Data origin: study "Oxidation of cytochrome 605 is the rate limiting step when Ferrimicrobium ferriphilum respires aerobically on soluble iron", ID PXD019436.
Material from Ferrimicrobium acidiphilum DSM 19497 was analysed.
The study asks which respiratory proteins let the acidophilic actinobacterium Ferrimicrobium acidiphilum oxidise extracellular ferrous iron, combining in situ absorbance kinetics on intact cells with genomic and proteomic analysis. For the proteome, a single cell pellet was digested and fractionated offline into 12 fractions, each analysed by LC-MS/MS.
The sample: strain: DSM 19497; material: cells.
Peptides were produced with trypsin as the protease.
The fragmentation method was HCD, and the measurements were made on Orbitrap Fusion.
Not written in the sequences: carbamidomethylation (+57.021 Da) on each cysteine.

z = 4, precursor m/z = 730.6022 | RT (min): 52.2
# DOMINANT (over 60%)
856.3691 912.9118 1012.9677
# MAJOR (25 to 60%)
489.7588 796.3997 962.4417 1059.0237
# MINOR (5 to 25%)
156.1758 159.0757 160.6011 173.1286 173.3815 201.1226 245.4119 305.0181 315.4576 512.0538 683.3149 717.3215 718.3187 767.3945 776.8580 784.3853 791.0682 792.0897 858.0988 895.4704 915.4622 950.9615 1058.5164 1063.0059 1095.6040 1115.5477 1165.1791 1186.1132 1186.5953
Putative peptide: HPEFATIVTVLCDEGEKYLSEYYR - 0.90
Error: +0.0 ppm; Matched intensity: 52%; Organism: Ferrimicrobium acidiphilum; Observed mass: 2918.380 Da; Stretches of unproven order: H1-T6, C12-L19, S20-R24
Ion assignments: {"173.1286": "internal VT-CO", "201.1226": "internal VT", "489.7588": "b9-H2O^2", "683.3149": "b6", "717.3215": "y5", "796.3997": "b7", "856.3691": "y13^2", "895.4704": "b8", "912.9118": "y14^2", "962.4417": "y15^2", "1012.9677": "y16^2"}